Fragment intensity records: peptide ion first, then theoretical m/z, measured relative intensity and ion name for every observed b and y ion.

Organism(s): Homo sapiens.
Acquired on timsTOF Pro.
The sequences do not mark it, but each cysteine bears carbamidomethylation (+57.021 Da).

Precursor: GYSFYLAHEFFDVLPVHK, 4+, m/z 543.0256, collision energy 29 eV
284.172 ... 32.6% y2
383.240 ... 100.0% y3
480.293 ... 47.8% y4
593.377 ... 22.8% y5
692.445 ... 52.2% y6

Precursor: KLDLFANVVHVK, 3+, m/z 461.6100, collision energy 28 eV
246.181 ... 70.7% y2
357.213 ... 9.2% b3
383.240 ... 38.5% y3
457.266 ... 61.5% y8^2
470.297 ... 73.4% b4
482.309 ... 58.7% y4
581.377 ... 79.8% y5
617.366 ... 100.0% b5
688.403 ... 36.7% b6
695.420 ... 46.8% y6
766.457 ... 48.6% y7
802.446 ... 9.2% b7
901.514 ... 61.5% b8

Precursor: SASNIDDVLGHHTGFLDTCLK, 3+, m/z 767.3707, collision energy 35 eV
246.108 ... 38.8% b3
360.151 ... 27.4% b4
420.228 ... 40.8% y3
473.235 ... 36.9% b5
521.275 ... 100.0% y4
527.766 ... 57.3% y9^2
588.262 ... 16.6% b6
596.295 ... 28.7% y10^2
636.302 ... 32.5% y5
664.824 ... 52.2% y11^2
674.318 ... 46.5% b13^2
693.335 ... 49.7% y12^2
703.289 ... 22.3% b7
749.386 ... 25.5% y6
749.877 ... 51.0% y13^2
799.411 ... 58.6% y14^2
802.358 ... 46.5% b8
856.925 ... 48.4% y15^2
890.418 ... 38.2% b17^2
896.455 ... 6.4% y7
914.438 ... 97.5% y16^2
915.442 ... 72.6% b9
953.476 ... 17.2% y8
970.980 ... 43.9% y17^2
972.463 ... 33.1% b10
1028.002 ... 20.4% y18^2
1054.524 ... 56.7% y9
1071.518 ... 92.3% y19^2
1077.500 ... 22.3% b20^2
1107.036 ... 43.3% y20^2
1109.522 ... 28.7% b11
1191.583 ... 36.3% y10
1246.581 ... 14.0% b12
1385.663 ... 15.3% y12
1498.747 ... 8.9% y13

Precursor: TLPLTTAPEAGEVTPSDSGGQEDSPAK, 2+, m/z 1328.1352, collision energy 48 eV
312.192 ... 90.6% b3
315.203 ... 67.9% y3
402.235 ... 52.8% y4
517.262 ... 98.1% y5
698.408 ... 100.0% b7
831.384 ... 22.6% y8
924.504 ... 18.9% b9
975.438 ... 60.4% y10
995.541 ... 43.4% b10
1052.562 ... 18.9% b11
1181.605 ... 96.2% b12
1274.550 ... 90.6% y13
1381.721 ... 62.3% b14

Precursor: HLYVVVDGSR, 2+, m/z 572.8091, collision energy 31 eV
251.150 ... 100.0% b2
319.172 ... 50.5% y3
414.214 ... 46.7% b3
513.282 ... 42.8% b4
533.268 ... 47.6% y5
632.336 ... 43.8% y6
711.419 ... 30.5% b6
731.405 ... 45.7% y7
826.446 ... 43.8% b7
894.468 ... 54.3% y8
1007.552 ... 69.5% y9

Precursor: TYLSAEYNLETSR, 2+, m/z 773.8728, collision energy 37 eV
265.118 ... 66.3% b2
378.202 ... 93.0% b3
605.325 ... 14.0% y5
719.368 ... 26.7% y6
828.377 ... 54.6% b7
882.432 ... 47.7% y7
1011.474 ... 100.0% y8
1169.543 ... 65.1% y10
1282.627 ... 26.7% y11

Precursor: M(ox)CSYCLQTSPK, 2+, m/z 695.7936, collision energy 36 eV
244.166 ... 70.0% y2
308.073 ... 77.0% b2
331.198 ... 61.0% y3
395.105 ... 29.0% b3
432.245 ... 66.0% y4
558.169 ... 25.0% b4
560.304 ... 95.0% y5
673.388 ... 56.0% y6
831.283 ... 46.0% b6
833.419 ... 39.0% y7
959.342 ... 49.0% b7
996.482 ... 80.0% y8
1083.514 ... 100.0% y9
1147.422 ... 31.0% b9
1243.545 ... 28.0% y10

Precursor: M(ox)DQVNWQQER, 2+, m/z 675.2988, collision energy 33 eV
263.070 ... 67.6% b2
304.162 ... 72.9% y2
391.128 ... 100.0% b3
432.220 ... 47.8% y3
490.197 ... 41.4% b4
560.279 ... 53.2% y4
604.240 ... 47.8% b5
746.358 ... 34.2% y5
790.319 ... 18.9% b6
860.401 ... 35.1% y6
959.469 ... 49.6% y7
1087.528 ... 18.9% y8

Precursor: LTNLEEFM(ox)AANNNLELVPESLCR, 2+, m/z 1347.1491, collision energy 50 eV
329.182 ... 10.0% b3
335.150 ... 9.6% y2
442.266 ... 24.4% b4
448.234 ... 16.0% y3
535.266 ... 20.8% y4
571.309 ... 22.0% b5
664.308 ... 24.8% y5
700.351 ... 19.6% b6
761.361 ... 100.0% y6
847.420 ... 4.0% b7
860.429 ... 24.0% y7
973.514 ... 20.0% y8
994.455 ... 25.2% b8
1065.492 ... 8.8% b9
1102.556 ... 9.2% y9
1136.529 ... 10.8% b10
1329.683 ... 24.8% y11
1364.615 ... 5.2% b12